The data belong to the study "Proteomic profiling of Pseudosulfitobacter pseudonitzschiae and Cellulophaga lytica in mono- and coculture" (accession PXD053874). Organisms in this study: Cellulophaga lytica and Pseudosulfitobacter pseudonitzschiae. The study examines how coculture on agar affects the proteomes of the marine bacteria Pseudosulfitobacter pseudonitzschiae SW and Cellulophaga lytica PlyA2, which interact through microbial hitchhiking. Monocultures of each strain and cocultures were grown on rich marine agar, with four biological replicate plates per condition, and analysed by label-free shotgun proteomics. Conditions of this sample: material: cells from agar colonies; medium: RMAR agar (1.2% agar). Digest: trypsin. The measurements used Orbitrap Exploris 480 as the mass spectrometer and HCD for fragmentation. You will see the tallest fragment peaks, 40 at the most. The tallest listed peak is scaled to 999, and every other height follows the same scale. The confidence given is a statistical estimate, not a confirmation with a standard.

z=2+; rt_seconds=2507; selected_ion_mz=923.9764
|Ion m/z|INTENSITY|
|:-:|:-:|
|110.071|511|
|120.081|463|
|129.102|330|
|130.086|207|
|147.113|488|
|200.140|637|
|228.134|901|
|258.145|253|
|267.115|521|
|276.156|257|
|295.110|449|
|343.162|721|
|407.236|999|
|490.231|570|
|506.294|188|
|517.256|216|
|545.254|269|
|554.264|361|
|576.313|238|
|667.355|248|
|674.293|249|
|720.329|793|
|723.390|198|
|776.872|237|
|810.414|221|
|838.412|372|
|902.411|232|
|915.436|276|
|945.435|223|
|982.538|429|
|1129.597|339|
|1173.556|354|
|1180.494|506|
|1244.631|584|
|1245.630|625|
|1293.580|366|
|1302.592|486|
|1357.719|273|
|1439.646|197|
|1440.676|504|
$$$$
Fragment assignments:
| m/z | ion |
|---|---|
| 147.113 | y1 +K |
| 506.294 | y4 +VPY |
| 982.538 | y9 |
| 1129.597 | y10 +F |
| 1244.631 | y11 +D |
| 1357.719 | y12 +I |
| 810.414 | y14++ +DF |
| 228.134 | b2 +NL |
| 343.162 | b3 +D |
| 490.231 | b4 +F |
| 129.102 | y1-H2O |
| 130.086 | y1-NH3 |
| 200.140 | a2 |
| 120.081 | immonium F |
| 1245.630 | y11 isotope |
Candidates:
* NLDFIDFGSGFKVPYK (prob. 0.99)
Bond coverage: 8 of 15 | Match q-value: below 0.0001 | Protein match: Diaminopimelate decarboxylase (lysA, F0RFY0) | Species: Cellulophaga lytica | Neutral mass: 1845.938 Da | Order taken from the database: N1-L2, G8-K12, V13-Y15
Apparently also in the isolation window: MYLHEDIYDIFMEK (2+), giving y2 276.156, b2 295.110, b4 545.254, y4 554.264, b5 674.293, b7 902.411, y7 945.435, y9 1173.556, b9 1180.494, b10 1293.580, y10 1302.592, y11 1439.646